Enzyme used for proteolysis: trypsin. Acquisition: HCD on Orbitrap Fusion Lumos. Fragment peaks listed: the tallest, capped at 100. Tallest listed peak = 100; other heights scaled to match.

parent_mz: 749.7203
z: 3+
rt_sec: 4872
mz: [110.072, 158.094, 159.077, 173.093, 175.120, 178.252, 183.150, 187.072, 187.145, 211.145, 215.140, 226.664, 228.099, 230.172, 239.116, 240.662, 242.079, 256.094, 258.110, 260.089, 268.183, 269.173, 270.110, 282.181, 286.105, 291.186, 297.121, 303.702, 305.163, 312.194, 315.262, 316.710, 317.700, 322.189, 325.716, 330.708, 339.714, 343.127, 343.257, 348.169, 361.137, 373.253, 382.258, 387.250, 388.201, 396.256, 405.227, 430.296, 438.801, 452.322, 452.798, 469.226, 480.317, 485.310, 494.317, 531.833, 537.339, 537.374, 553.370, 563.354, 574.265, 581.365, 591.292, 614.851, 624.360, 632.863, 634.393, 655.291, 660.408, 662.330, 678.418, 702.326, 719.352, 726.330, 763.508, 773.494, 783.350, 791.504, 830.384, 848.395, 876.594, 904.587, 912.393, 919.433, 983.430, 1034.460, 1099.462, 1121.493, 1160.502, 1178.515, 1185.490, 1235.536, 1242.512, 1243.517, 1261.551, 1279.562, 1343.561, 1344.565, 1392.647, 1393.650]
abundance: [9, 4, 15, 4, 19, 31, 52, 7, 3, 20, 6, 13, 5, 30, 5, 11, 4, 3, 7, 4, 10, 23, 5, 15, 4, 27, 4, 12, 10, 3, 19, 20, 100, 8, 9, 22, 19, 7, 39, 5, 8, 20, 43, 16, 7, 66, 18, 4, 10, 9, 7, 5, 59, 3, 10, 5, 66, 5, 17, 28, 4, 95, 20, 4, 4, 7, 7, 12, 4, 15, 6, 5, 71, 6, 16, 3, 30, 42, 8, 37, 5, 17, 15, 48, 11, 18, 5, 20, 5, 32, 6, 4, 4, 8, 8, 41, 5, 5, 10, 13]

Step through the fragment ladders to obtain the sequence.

The neutral mass calculated from the precursor m/z 749.7203 and charge 3+ is 2246.139 Da.

The y ladder begins at 19.018 (water plus a proton) and is read from the C-terminus:
y1 175.120: +156.102 = R
y2 322.189: +147.069 = F
y3 469.226: +147.037 = M(+15.99)
y ion 655.291: +186.065 = a gap (could be W, or A + D, or E + G, in either order)
y ion 726.330: +71.039 = A
y ion 783.350: +57.020 = G
y ion 912.393: +129.043 = E
y ion 983.430: +71.037 = A
y ion 1185.490: +202.060 = a gap (could be A + M, or D + S, in either order)
y ion 1242.512: +57.022 = G
y ion 1343.561: +101.049 = T
End of the y ladder to MH+: 903.59 = a gap that this step does not resolve

Reading from the N-terminal end, the b series starts at a proton (1.007):
b1 343.257: +342.250 = L/I with the terminal +229.16
b2 480.317: +137.060 = H
b3 581.365: +101.048 = T
b4 678.418: +97.053 = P
b5 791.504: +113.086 = L/I
b6 904.587: +113.083 = L/I

Combined: (tmt)-LHTPLLTG{202.060}AEGA{186.065}M(ox)FR. These steps give only the mass of each gap. Mass does not tell L from I, so L stands for either.

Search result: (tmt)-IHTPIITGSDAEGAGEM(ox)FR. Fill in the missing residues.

SD weighs 202.059, for the gap of 202.060.
GE weighs 186.064, for the gap of 186.065.
The whole peptide comes to 2246.120 Da, against 2246.139 measured.

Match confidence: 99%
What each peak is: 175.120 -> y1; 322.189 -> y2; 469.226 -> y3; 655.291 -> y5; 726.330 -> y6; 783.350 -> y7; 912.393 -> y8; 983.430 -> y9; 1185.490 -> y11; 1242.512 -> y12; 1343.561 -> y13; 343.257 -> b1; 480.317 -> b2; 240.662 -> b2++; 581.365 -> b3; 291.186 -> b3++; 678.418 -> b4; 339.714 -> b4++; 791.504 -> b5; 396.256 -> b5++; 904.587 -> b6; 452.798 -> b6++; 531.833 -> b8++; 632.863 -> b10++; 158.094 -> y1-NH3; 305.163 -> y2-NH3; 405.227 -> y3-CH4SO; 591.292 -> y5-CH4SO; 662.330 -> y6-CH4SO; 719.352 -> y7-CH4SO; 848.395 -> y8-CH4SO; 919.433 -> y9-CH4SO; 1034.460 -> y10-CH4SO; 1121.493 -> y11-CH4SO; 1178.515 -> y12-CH4SO; 1279.562 -> y13-CH4SO; 1392.647 -> y14-CH4SO; 563.354 -> b3-H2O; 282.181 -> b3-H2O++; 660.408 -> b4-H2O; 330.708 -> b4-H2O++; 773.494 -> b5-H2O; 387.250 -> b5-H2O++; 494.317 -> b7-H2O++; 315.262 -> a1; 452.322 -> a2; 553.370 -> a3; 763.508 -> a5; 876.594 -> a6; 159.077 -> internal TG; 183.150 -> internal PI-CO; 187.072 -> internal DA; 187.145 -> internal IT-CO; 211.145 -> internal PI; 215.140 -> internal IT; 239.116 -> internal HT; 242.079 -> internal GSD-H2O; 258.110 -> internal AEG; 260.089 -> internal GSD; 312.194 -> internal TPI; 361.137 -> internal TGSD; 110.072 -> imm H; 230.172 -> whole tag; 1344.565 -> y13 isotope; 1393.650 -> y14-CH4SO isotope